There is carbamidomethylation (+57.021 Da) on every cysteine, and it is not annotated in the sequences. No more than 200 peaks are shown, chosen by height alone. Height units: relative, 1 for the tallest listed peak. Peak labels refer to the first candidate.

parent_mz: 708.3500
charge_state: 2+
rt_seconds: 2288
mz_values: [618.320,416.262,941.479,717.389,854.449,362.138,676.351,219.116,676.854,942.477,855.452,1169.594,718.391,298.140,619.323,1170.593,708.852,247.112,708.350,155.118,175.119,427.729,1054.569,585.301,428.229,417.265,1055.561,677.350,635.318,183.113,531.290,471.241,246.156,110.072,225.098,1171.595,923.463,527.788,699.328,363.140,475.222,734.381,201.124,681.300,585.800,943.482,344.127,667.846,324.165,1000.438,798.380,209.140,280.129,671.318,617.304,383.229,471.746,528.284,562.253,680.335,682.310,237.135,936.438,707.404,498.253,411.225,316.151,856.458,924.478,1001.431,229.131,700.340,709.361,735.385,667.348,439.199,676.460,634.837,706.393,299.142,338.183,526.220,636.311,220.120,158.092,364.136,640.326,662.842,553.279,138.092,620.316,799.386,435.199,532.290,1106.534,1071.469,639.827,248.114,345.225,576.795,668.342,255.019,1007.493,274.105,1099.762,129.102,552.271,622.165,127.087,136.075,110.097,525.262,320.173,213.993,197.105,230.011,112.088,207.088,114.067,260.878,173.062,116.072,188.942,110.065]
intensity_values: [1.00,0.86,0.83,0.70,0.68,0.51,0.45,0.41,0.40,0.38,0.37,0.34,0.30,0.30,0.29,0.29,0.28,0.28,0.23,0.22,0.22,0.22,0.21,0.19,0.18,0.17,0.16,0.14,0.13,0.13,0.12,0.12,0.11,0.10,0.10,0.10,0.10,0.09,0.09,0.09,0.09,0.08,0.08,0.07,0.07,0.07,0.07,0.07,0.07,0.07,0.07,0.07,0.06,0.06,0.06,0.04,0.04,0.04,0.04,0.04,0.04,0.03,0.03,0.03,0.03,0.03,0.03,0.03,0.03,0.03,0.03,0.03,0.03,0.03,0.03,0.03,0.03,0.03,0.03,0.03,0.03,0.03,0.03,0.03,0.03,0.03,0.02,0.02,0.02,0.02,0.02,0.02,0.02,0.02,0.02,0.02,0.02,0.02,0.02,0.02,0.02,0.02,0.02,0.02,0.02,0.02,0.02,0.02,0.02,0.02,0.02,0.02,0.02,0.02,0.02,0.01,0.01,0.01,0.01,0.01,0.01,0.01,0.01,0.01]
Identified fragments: y1 175.119, y2 246.156, y3 345.225, y4 416.262, y5 531.290, y6 618.320, y7 717.389, y8 854.449, y8^2 427.729, y9 941.479, y9^2 471.241, y10 1054.569, y10^2 527.788, y11 1169.594, y11^2 585.301, y12^2 634.837, b2 247.112, b3 362.138, b4 475.222, b5 562.253, b7 798.380, b9 1000.438, b10 1071.469, y1-NH3 158.092, y2-NH3 229.131, y9-H2O 923.463, b2-CH4SO 183.113, b3-CH4SO 298.140, b3-H2O 344.127, b4-CH4SO 411.225, b5-CH4SO 498.253, b6-CH4SO 635.318, b6-H2O 681.300, b7-CH4SO 734.381, b9-CH4SO 936.438, a2 219.116, precursor-CH4SO^2 676.351, precursor^2 708.350, int SH-CO 197.105, int LS 201.124, int SH-H2O 207.088, int HV-CO 209.140, int SH 225.098, int HV 237.135, int SDA 274.105, int DLS 316.151, int LSH-H2O 320.173, int SHV 324.165, int LSH 338.183, imm H 110.072, imm R-NH3 112.088, a2 iso1 220.120, b2 iso1 248.114, b3-CH4SO iso1 299.142, b3 iso1 363.140, y4 iso1 417.265, y8^2 iso1 428.229, y9^2 iso1 471.746, y5 iso1 532.290, y11^2 iso1 585.800, y6 iso1 619.323, precursor-CH4SO^2 iso1 676.854, precursor-CH4SO^2 iso2 677.350, b6-H2O iso1 682.310, precursor^2 iso1 708.852, y7 iso1 718.391, b7-CH4SO iso1 735.385, b7 iso1 799.386, y8 iso1 855.452, y8 iso2 856.458, y9 iso1 942.477, y9 iso2 943.482, y11 iso1 1170.593, y11 iso2 1171.595
Candidate: M[+15.9949]VDLSHVSDAVAR, probability 99%
Mods: oxidation on M1
Calculated mass: 1414.6875 Da
Error: -1.4 ppm
Source protein: Dipeptidase 2 (DPEP2, Q9H4A9)
Protein's organism: Homo sapiens
Precursor neutral mass: 1414.685 Da

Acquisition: Sample species: Homo sapiens. Acquired with HCD fragmentation.